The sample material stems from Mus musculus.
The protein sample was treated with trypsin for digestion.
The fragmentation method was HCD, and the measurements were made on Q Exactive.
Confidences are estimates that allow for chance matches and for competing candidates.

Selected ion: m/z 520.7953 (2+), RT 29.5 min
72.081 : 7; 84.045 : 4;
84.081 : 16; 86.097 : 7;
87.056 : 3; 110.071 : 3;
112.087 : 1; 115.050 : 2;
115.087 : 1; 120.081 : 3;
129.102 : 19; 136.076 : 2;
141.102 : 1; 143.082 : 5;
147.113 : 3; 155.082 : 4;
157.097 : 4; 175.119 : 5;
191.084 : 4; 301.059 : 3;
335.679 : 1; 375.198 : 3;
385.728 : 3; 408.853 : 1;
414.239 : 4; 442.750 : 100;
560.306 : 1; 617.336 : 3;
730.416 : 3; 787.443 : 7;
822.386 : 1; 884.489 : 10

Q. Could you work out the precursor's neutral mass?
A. 1039.576 Da, from (m/z − 1.00728) × 2.

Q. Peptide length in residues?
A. 9 residues in total.

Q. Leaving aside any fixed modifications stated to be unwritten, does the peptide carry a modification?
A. Yes. Modification(s): a diglycine remnant of ubiquitin on K6.

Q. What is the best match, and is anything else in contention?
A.
- GVPGLK(+114.04)AER (firm)

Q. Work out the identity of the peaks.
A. 72.081 (imm. V), 84.045 (imm. E-H2O), 86.097 (imm. L/I), 112.087 (imm. R-NH3), 129.102 (a2), 155.082 (internal PG), 157.097 (b2), 175.119 (y1), 375.198 (y3), 442.750 (y7++), 617.336 (y4), 730.416 (y5), 787.443 (y6), 884.489 (y7)

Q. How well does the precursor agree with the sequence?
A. That is an error of -1.3 ppm, since the calculated m/z is 520.7960.